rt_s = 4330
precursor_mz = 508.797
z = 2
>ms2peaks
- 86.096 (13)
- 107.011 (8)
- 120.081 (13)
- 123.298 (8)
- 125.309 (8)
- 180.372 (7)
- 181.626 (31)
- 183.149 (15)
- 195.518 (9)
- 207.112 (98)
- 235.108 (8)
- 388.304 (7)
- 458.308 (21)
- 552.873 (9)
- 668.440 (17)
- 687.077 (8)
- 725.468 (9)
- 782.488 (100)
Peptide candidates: {"SFGGPIAVIR": 0.90}
Modifications: none
Precursor neutral mass: 1015.579 Da
Specificity: one end was not made by the enzyme
Fragment ions:
  86.096 immonium L/I
  120.081 immonium F
  207.112 a2+
  235.108 b2+
  458.308 y4+
  668.440 y6+
  725.468 y7+
  782.488 y8+

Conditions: Sampled organism(s): Arabidopsis thaliana. Recorded for this sample: genotype: DCS2 overexpression (YFP tag); treatment: immunoprecipitation bait DCS2 (YFP tag). The digestion used trypsin. Peptides were fragmented with HCD and the spectra were recorded on Orbitrap Fusion.